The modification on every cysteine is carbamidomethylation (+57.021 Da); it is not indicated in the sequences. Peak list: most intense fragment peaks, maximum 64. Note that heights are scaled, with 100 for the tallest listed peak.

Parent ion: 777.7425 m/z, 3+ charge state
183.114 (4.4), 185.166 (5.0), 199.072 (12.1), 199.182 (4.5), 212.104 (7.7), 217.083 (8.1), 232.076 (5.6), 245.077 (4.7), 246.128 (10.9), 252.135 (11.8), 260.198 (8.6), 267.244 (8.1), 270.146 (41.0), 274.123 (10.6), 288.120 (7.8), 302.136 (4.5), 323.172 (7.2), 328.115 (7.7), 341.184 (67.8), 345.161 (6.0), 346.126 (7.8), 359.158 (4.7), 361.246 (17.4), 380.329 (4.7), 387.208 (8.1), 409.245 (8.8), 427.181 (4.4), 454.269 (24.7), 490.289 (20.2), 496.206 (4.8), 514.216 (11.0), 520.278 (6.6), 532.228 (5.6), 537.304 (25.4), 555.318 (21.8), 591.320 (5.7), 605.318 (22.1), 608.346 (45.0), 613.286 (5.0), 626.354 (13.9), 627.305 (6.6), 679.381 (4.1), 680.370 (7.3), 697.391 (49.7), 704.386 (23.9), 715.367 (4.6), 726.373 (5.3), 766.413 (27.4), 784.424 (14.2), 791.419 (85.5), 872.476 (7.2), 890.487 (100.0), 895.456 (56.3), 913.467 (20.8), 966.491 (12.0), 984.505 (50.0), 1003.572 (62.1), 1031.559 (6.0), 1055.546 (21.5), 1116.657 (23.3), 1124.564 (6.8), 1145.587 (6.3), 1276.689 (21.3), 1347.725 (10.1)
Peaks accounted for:
mz,ion
260.198,y2
361.246,y3
490.289,y4
605.318,y5
704.386,y6
791.419,y7
890.487,y8
1003.572,y9
1116.657,y10
1276.689,y11
1347.725,y12
270.146,b2
341.184,b3
454.269,b4
555.318,b5
626.354,b6
697.391,b7
784.424,b8
913.467,b9
984.505,b10
1055.546,b11
387.208,y7-18^2+
872.476,y8-18
252.135,b2-18
323.172,b3-18
537.304,b5-18
608.346,b6-18
679.381,b7-18
680.370,b7-17
766.413,b8-18
895.456,b9-18
966.491,b10-18
199.072,internal-SE-18
217.083,internal-SE
232.076,internal-AC
245.077,internal-DE
246.128,internal-CL-28
274.123,internal-CL
288.120,internal-ASE
302.136,internal-SVD
328.115,internal-DET-18
345.161,internal-ACL
346.126,internal-DET
359.158,internal-AASE
Call: [+42.0106]-INALTAASEAACLIVSVDETIK
ID confidence: probable, 85%
Monoisotopic mass: 2330.2039 Da | Explained intensity: 89% | Protein: T-complex protein 1 subunit eta (Cct7, P80313) | Organism: Mus musculus | Observed mass: 2330.206 Da

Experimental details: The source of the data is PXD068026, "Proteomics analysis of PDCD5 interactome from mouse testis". Species of origin: Mus musculus. Sample conditions: material: testis; genotype: wild type; extract: PDCD5 immunoprecipitate. The digesting enzyme was trypsin. The data come from Q Exactive Plus. Processing: isotope clusters collapsed and converted to charge 1; other peaks left as measured.